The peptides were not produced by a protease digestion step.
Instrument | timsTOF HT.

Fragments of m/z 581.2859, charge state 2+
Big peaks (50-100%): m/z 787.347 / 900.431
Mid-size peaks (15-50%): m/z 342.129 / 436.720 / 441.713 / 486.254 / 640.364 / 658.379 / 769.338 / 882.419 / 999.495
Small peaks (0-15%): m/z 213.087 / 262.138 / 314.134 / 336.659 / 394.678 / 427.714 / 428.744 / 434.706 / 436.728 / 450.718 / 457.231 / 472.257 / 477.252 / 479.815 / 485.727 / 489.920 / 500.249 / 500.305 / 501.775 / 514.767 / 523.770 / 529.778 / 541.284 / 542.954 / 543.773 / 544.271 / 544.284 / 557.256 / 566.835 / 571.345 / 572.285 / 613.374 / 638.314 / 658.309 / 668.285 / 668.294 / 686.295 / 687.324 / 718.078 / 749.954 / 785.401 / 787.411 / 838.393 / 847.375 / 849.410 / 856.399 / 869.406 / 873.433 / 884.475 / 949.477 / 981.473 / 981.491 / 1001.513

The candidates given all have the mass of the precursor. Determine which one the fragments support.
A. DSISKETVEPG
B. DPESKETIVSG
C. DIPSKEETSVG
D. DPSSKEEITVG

B, peptide DPESKETIVSG. b and y ions matched in the spectrum: 2 for A, 13 for B, 5 for C and 4 for D.

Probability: 99%
Fragment matches:
900.431  b8
787.347  b7
882.419  b8-H2O
999.495  b9
342.129  b3
769.338  b7-H2O
441.713  b8-H2O(2+)
686.295  b6
514.767  y10-H2O(2+)
262.138  y3
668.285  b6-H2O
523.770  y10(2+)
450.718  b8(2+)
500.249  b9(2+)
544.271  b10(2+) isotope
557.256  b5
949.477  y9
572.285  precursor-H2O(2+)
543.773  b10(2+)
213.087  b2
314.134  a3
981.491  b9-H2O